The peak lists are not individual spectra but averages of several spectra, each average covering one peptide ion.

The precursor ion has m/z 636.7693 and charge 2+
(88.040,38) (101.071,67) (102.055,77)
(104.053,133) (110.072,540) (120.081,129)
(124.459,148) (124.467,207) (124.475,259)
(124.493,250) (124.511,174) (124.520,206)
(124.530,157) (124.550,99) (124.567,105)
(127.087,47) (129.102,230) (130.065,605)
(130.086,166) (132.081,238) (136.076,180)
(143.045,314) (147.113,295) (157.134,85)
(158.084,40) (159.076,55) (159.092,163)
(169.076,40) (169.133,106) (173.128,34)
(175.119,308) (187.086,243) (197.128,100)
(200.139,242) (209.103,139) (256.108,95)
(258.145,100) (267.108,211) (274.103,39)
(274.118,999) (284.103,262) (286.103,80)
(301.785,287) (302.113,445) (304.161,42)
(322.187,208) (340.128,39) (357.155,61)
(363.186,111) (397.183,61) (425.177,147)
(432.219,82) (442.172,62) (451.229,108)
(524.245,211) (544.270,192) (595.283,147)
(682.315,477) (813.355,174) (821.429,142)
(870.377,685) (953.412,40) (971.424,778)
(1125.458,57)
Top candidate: DWTGMSYQER
How sure: 99%
Theoretical neutral mass: 1271.5241 Da | Intensity explained: 41% | Backbone bonds with an ion: 8 of 9 | Stretches of unproven order: D1-W2
Matched peaks: 88.040 a1 | 101.071 Imm-Q | 102.055 Imm-E | 104.053 Imm-M | 136.076 Imm-Y | 159.092 Imm-W | 175.119 y1 | 274.118 a2 | 284.103 b2-H2O | 302.113 b2 | 304.161 y2 | 432.219 y3 | 442.172 b4-H2O | 595.283 y4 | 682.315 y5 | 813.355 y6 | 870.377 y7 | 953.412 y8-H2O | 971.424 y8

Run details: Source organism: Escherichia coli. Fragmented using HCD.